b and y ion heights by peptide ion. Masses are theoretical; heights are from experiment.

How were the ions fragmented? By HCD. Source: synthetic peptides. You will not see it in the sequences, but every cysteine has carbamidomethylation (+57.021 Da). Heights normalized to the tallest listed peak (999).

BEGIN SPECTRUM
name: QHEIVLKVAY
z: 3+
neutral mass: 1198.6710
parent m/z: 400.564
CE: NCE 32
(395.167 999) (b3)
(182.081 859) (y1)
(266.125 390) (b2)
(508.251 380) (b4)
(480.282 370) (y4)
(593.366 360) (y5)
(253.118 140) (y2)
(607.320 140) (b5)
(720.404 90) (b6)
(352.187 60) (y3)
END SPECTRUM

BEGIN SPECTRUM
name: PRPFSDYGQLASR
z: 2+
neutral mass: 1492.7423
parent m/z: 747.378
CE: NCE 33
(1240.596 999) (y11)
(254.161 819) (b2)
(794.416 719) (y7)
(700.341 529) (b6)
(175.119 220) (y1)
(1048.485 160) (b9)
(996.474 110) (y9)
(524.746 90) (b9²⁺)
(581.288 80) (b10²⁺)
(620.801 80) (y11²⁺)
(698.852 80) (y12²⁺)
(1143.543 70) (y10)
(631.352 60) (y6)
(920.426 50) (b8)
(1161.569 50) (b10)
(1232.606 50) (b11)
(909.442 40) (y8)
(262.151 30) (y2)
(1319.638 30) (b12)
(333.188 20) (y3)
(863.405 20) (b7)
(460.717 10) (b8²⁺)
END SPECTRUM

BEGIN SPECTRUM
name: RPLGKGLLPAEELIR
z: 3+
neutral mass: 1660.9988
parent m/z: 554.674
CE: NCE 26
(414.235 999) (y7²⁺)
(827.462 779) (y7)
(418.279 689) (b8²⁺)
(835.551 290) (b8)
(730.409 100) (y6)
(361.737 90) (b7²⁺)
(470.777 90) (y8²⁺)
(659.372 90) (y5)
(722.467 90) (b7)
(552.362 80) (b5)
(466.806 70) (b9²⁺)
(502.324 50) (b10²⁺)
(530.330 50) (y4)
(175.119 40) (y1)
(367.245 40) (b3)
(566.846 30) (b11²⁺)
(609.383 30) (b6)
(753.456 30) (y14²⁺)
(254.161 20) (b2)
(401.287 20) (y3)
(424.267 20) (b4)
(631.367 20) (b12²⁺)
(687.909 20) (b13²⁺)
(940.546 20) (y8)
END SPECTRUM

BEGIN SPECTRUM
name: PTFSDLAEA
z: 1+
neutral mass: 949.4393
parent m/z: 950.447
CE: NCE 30
(548.235 999) (b5)
(199.108 290) (b2)
(661.319 240) (b6)
(433.208 200) (b4)
(732.356 170) (b7)
(346.176 160) (b3)
(861.399 100) (b8)
(219.098 20) (y2)
(518.246 20) (y5)
END SPECTRUM

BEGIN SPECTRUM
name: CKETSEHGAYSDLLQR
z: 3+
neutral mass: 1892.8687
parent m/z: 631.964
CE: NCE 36
(1022.527 999) (y9)
(894.468 589) (y7)
(529.346 470) (y4)
(731.405 460) (y6)
(580.296 350) (y10²⁺)
(965.505 330) (y8)
(465.193 270) (b8²⁺)
(175.119 210) (y1)
(436.682 190) (b7²⁺)
(803.379 190) (y14²⁺)
(644.373 180) (y5)
(289.133 170) (b2)
(735.298 150) (b6)
(500.711 130) (b9²⁺)
(1159.585 130) (y10)
(416.262 120) (y3)
(418.175 120) (b3)
(738.857 110) (y13²⁺)
(683.272 90) (b12²⁺)
(688.334 80) (y12²⁺)
(303.178 70) (y2)
(867.426 40) (y15²⁺)
(582.243 20) (b10²⁺)
(606.255 20) (b5)
(644.818 20) (y11²⁺)
(1000.415 20) (b9)
END SPECTRUM

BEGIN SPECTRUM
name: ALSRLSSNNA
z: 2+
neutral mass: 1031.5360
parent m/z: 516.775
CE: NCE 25
(472.251 999) (b9²⁺)
(829.453 938) (b8)
(185.128 612) (b2)
(848.422 550) (y8)
(628.378 530) (b6)
(204.098 449) (y2)
(541.346 326) (b5)
(715.410 285) (b7)
(415.230 163) (b8²⁺)
(405.173 143) (y4)
(428.262 143) (b4)
(318.141 82) (y3)
(481.257 82) (y9²⁺)
(492.205 82) (y5)
(761.390 82) (y7)
(943.496 61) (b9)
(272.160 41) (b3)
(605.289 41) (y6)
END SPECTRUM

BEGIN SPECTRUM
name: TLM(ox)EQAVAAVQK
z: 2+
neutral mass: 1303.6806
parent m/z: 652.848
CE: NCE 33
(516.314 999) (y5)
(686.420 909) (y7)
(943.521 789) (y9)
(615.382 629) (y6)
(445.277 549) (y4)
(814.478 539) (y8)
(275.171 509) (y2)
(215.139 480) (b2)
(374.240 470) (y3)
(147.113 360) (y1)
(1090.556 360) (y10)
(362.174 260) (b3)
(545.782 140) (y10²⁺)
(491.217 100) (b4)
(690.313 100) (b6)
(619.276 60) (b5)
(931.455 60) (b9)
(789.381 50) (b7)
(860.418 50) (b8)
(1158.582 30) (b11)
(602.324 20) (y11²⁺)
END SPECTRUM

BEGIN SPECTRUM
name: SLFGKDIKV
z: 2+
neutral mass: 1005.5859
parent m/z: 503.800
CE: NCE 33
(806.477 999) (y7)
(201.123 679) (b2)
(648.335 519) (b6)
(659.409 519) (y6)
(403.742 390) (y7²⁺)
(246.181 310) (y2)
(359.265 300) (y3)
(533.308 250) (b5)
(761.419 170) (b7)
(118.086 140) (y1)
(474.292 100) (y4)
(460.284 80) (y8²⁺)
(602.387 70) (y5)
(348.192 50) (b3)
(405.213 40) (b4)
(330.208 30) (y6²⁺)
(919.561 20) (y8)
END SPECTRUM

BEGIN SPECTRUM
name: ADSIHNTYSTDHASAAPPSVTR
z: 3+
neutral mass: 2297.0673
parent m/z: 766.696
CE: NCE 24
(656.373 999) (y6)
(821.858 930) (b16²⁺)
(885.479 860) (y9)
(707.305 652) (b13²⁺)
(887.921 541) (y17²⁺)
(671.787 486) (b12²⁺)
(638.289 430) (b6)
(956.451 430) (y18²⁺)
(786.340 361) (b15²⁺)
(750.821 305) (b14²⁺)
(727.410 264) (y7)
(547.291 236) (y11²⁺)
(524.246 222) (b5)
(798.447 194) (y8)
(1205.507 194) (b11)
(830.900 166) (y16²⁺)
(698.844 125) (y14²⁺)
(274.103 111) (b3)
(328.690 97) (y6²⁺)
(780.376 97) (y15²⁺)
(175.119 69) (y1)
(559.320 69) (y5)
(918.911 55) (b18²⁺)
(1012.993 55) (y19²⁺)
END SPECTRUM

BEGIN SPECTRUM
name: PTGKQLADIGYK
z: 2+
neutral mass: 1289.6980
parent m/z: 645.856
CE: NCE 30
(480.282 999) (y4)
(147.113 689) (y1)
(597.330 669) (y11²⁺)
(907.488 669) (y8)
(811.431 559) (b8)
(367.198 549) (y3)
(1092.605 470) (y10)
(779.430 410) (y7)
(546.806 340) (y10²⁺)
(666.346 340) (y6)
(199.108 330) (b2)
(310.176 240) (y2)
(384.224 220) (b4)
(595.309 210) (y5)
(625.367 190) (b6)
(1193.652 180) (y11)
(512.283 170) (b5)
(924.515 170) (b9)
(981.536 140) (b10)
(518.295 130) (y9²⁺)
(256.129 110) (b3)
(1035.583 110) (y9)
END SPECTRUM

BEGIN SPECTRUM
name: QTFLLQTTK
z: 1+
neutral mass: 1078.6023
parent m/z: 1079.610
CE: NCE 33
(590.351 999) (y5)
(377.182 988) (b3)
(490.266 965) (b4)
(477.267 954) (y4)
(230.114 908) (b2)
(349.208 500) (y3)
(703.435 488) (y6)
(603.350 431) (b5)
(850.503 340) (y7)
(248.160 193) (y2)
(731.409 159) (b6)
(147.113 136) (y1)
(832.456 102) (b7)
(933.504 91) (b8)
(951.551 68) (y8)
END SPECTRUM